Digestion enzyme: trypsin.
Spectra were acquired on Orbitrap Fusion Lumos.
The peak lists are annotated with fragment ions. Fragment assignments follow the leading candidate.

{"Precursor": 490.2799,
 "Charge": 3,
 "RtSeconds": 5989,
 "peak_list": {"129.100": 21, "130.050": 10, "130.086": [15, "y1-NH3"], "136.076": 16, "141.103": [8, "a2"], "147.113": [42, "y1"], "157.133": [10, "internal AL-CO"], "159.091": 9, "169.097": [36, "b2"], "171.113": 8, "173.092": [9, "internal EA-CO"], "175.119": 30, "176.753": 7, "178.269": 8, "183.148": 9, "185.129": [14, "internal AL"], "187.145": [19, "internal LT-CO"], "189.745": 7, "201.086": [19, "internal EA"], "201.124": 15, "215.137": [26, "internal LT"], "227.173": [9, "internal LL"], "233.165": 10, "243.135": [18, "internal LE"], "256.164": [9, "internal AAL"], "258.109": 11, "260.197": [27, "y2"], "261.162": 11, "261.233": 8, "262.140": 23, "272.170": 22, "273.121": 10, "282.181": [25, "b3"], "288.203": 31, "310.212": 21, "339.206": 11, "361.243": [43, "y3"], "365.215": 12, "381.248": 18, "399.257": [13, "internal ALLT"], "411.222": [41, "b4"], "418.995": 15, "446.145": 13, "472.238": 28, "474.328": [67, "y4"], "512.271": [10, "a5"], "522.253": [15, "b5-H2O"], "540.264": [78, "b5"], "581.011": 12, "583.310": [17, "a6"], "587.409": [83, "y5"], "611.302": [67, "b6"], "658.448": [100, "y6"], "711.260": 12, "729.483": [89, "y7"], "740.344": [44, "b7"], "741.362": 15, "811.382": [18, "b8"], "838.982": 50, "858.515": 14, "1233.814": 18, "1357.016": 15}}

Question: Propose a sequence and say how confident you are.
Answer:
1. PALEEAEAALLTIK, 0.99

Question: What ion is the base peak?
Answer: m/z 658.448 represents y6, namely the last 6 residues (ALLTIK), charge 1+.

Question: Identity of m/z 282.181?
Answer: You are looking at b3 at m/z 282.181, which corresponds to the first 3 residues (PAL), charge 1+.

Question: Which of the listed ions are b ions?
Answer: b2, b3, b4, b5, b6, b7 and b8.